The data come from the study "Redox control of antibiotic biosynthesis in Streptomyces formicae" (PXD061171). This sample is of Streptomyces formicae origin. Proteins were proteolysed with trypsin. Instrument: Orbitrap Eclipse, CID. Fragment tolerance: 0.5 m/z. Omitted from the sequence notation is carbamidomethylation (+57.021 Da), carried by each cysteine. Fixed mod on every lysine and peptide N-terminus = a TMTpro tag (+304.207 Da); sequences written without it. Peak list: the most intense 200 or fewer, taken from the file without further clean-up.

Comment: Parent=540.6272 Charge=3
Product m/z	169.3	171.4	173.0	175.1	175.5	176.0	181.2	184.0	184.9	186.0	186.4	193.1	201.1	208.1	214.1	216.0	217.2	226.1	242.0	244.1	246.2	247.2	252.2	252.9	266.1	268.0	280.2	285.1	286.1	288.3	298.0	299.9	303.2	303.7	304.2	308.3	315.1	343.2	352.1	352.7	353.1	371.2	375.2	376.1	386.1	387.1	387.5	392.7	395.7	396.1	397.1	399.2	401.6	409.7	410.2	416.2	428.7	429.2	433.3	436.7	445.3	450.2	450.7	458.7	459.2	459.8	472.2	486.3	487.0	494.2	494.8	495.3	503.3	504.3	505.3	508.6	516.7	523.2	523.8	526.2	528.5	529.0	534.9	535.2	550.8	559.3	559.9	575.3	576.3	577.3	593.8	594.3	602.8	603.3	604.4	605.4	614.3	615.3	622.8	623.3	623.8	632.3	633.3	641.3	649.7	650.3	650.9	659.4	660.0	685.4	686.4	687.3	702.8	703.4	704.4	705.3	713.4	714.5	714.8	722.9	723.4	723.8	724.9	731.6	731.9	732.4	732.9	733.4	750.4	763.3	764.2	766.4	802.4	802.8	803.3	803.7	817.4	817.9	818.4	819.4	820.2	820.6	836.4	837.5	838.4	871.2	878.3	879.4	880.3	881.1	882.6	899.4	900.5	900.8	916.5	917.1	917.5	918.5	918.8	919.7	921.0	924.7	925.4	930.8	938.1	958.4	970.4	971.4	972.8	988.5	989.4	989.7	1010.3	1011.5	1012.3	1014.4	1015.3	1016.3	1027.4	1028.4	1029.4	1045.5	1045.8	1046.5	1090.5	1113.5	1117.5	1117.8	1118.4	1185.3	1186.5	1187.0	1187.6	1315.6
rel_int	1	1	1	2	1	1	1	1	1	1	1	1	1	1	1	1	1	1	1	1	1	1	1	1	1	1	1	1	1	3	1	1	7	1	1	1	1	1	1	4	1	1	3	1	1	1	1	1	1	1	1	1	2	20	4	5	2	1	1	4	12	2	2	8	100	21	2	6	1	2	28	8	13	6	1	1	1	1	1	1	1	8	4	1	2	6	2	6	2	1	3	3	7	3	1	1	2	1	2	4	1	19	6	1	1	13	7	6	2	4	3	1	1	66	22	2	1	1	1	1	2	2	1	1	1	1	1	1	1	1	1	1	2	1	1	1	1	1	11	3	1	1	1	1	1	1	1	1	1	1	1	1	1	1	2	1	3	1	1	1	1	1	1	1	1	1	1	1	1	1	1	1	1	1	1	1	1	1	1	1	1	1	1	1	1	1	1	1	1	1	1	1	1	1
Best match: QAAENVAESLQR
Assignment confidence: high, 99%
Modified residues: only the fixed ones; Elemental formula: C61[13C]7H115N19[15N]2O24; Monoisotopic mass: 1618.8599 Da; Explained intensity: 44%; Bonds covered: 10 of 11; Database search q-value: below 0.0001; Order taken from the database: Q1-A2
Annotation: 175.1 is y1; 303.2 is y2; 401.6 is y7^2+; 409.7 is b5^2+; 416.2 is y3; 458.7 is y8^2+; 494.8 is b7^2+; 503.3 is y4; 504.3 is b2; 505.3 is b2 13C; 575.3 is b3; 576.3 is b3 13C; 602.8 is b9^2+; 632.3 is y5; 633.3 is y5 13C; 650.3 is b10-18^2+; 659.4 is b10^2+; 685.4 is y6-18; 703.4 is y6; 818.4 is b5; 819.4 is b5 13C; 917.5 is b6; 918.5 is b6 13C